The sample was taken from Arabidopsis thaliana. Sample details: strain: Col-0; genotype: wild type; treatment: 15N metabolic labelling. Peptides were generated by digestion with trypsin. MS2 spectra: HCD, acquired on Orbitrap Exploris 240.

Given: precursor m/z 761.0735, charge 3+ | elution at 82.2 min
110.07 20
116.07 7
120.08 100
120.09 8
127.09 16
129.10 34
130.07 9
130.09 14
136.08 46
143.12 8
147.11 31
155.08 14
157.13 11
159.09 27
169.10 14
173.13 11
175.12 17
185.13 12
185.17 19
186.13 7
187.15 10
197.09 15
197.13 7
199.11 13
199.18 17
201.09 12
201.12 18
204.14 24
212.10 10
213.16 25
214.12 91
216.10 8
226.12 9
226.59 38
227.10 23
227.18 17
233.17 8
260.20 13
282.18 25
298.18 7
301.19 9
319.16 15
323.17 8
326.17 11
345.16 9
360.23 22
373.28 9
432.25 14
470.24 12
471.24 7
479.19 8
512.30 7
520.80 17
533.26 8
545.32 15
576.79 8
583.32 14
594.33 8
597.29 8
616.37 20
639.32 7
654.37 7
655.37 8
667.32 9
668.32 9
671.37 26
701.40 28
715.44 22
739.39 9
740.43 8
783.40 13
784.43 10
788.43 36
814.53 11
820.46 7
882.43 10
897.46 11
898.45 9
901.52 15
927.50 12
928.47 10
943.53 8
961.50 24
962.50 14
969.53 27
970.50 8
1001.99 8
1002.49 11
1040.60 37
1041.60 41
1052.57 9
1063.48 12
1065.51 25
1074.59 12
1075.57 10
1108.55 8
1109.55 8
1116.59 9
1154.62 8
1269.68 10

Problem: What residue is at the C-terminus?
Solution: It is lysine (K).

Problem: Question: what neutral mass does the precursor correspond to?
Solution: That works out to 2280.199 Da: (m/z − 1.00728) × 3.

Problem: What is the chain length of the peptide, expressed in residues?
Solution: Residue count: 22.

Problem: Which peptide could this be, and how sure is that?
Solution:
1. VNMPPGAFIAENPQ(+0.98)VVALLDGK (95%)

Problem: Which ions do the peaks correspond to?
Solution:
y1	147.11
y2	204.14
y3	319.16
y4	432.25
y6	616.37
y7	715.44
y10	1040.60
y10++	520.80
b2	214.12
b3	345.16
b7	667.32
y1-H2O	129.10
y1-NH3	130.09
b2-NH3	197.09
b11-H2O	1109.55
a2	186.13
int PGA	226.12
int PPGA	323.17
int PQ(+0.98)V	326.17
imm(F)	120.08
y10 M+1	1041.60

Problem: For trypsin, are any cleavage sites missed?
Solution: None present.

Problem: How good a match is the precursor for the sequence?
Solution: Since the calculated m/z is 761.0681, the error works out to +7.1 ppm.

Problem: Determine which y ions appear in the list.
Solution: y1, y2, y3, y4, y6, y7 and y10.

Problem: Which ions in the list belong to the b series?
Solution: b2, b3 and b7.